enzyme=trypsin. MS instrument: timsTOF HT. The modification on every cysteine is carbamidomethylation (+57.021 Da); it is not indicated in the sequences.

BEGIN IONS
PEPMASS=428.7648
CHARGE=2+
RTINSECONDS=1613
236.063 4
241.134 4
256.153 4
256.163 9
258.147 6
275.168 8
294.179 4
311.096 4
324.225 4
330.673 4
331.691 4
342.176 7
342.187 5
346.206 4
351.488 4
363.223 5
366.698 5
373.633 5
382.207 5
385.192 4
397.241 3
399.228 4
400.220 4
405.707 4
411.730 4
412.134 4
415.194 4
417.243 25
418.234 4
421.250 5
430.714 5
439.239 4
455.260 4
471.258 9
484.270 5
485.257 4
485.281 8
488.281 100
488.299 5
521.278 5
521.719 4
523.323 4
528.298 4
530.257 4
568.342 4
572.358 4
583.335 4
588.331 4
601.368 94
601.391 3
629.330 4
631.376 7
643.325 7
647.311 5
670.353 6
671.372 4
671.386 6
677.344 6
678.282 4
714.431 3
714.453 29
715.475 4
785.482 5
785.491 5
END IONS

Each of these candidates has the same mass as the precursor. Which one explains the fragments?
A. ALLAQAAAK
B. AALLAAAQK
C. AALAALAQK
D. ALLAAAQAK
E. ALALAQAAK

Selected: B, AALLAAAQK. Ion matches (b and y): 3 for A, 8 for B, 6 for C, 4 for D and 6 for E.

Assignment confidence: 99%
Fragment assignments: 488.281: y5, 601.368: y6, 714.453: y7, 417.243: y4, 471.258: y5-NH3, 256.163: b3, 275.168: y2, 342.176: AAAQ internal, 258.147: y2-NH3, 785.491: y8, 346.206: y3, 400.220: y4-NH3